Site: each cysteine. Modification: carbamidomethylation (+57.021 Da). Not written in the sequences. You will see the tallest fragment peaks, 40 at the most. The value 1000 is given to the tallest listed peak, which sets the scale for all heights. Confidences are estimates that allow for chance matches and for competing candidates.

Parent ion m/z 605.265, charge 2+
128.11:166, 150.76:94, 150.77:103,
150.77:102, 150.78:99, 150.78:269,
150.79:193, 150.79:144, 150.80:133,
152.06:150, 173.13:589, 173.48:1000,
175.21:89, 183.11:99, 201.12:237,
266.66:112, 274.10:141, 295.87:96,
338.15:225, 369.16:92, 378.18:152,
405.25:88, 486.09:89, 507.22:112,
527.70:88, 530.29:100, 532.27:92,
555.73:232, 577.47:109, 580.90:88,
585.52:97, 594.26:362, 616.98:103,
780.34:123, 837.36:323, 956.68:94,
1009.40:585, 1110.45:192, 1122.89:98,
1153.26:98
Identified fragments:
a2: 173.13
b2-H2O: 183.11
b2: 201.12
internal TGD: 274.10
y3: 378.18
y4: 507.22
y10 2+: 555.73
y5: 594.26
y6: 780.34
y7: 837.36
y9: 1009.40
y10: 1110.45
Potential peptides:
* VTGDGWSECAK: 99%
Theoretical neutral mass: 1208.5132 Da | Explained intensity: 43% | Bond coverage: 7 of 10 | Source protein: procollagen-proline 4-dioxygenase (CHLRE_03g160200v5, A8J7D3) | Position in protein: 187-197 | Order taken from the database: G3-D4, C9-K11

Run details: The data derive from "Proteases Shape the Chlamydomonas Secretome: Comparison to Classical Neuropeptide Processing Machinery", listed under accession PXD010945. Organism: Chlamydomonas reinhardtii. The sample: material: soluble secretome of mating gametes; extract: SDS-PAGE gel slice, tryptic digest. Proteolysis was carried out with trypsin. Which instrument and fragmentation? Orbitrap Fusion and HCD.